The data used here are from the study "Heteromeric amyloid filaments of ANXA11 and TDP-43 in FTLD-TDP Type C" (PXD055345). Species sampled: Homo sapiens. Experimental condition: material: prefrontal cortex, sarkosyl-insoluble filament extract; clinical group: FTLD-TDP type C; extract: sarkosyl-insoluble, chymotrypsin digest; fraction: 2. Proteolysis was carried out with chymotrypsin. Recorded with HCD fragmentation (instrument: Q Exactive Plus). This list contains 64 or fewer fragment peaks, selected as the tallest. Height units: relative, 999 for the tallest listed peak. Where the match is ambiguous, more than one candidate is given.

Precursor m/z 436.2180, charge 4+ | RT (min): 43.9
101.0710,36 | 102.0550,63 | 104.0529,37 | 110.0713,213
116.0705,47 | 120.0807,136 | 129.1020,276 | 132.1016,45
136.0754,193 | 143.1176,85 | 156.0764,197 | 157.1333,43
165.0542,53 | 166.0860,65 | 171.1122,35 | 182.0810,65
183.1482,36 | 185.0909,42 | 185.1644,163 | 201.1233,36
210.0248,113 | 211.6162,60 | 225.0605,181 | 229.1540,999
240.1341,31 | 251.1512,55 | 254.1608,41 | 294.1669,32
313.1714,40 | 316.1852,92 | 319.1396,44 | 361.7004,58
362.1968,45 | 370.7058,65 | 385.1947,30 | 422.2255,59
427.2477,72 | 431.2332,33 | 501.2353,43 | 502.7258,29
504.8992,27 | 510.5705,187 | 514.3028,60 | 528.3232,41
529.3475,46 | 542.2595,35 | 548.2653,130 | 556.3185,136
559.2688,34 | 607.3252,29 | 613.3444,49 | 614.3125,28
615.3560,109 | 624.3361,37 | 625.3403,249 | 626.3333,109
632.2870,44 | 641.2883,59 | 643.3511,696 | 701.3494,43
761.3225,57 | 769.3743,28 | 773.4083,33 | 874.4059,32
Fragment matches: 156.0764 = y1 +H; 641.2883 = y5; 385.1947 = y6++ +K; 510.5705 = y12+++; 548.2653 = y13+++ +I; 185.1644 = a2; 101.0710 = Imm-Q; 102.0550 = Imm-E; 104.0529 = Imm-M; 110.0713 = Imm-H
Plausible peptides: {"VISREQMEKDIQEH": "fair, 80%", "GLSHSAFSSGASSHLLSP": "speculative, 5%"}
Neutral mass: 1740.843 Da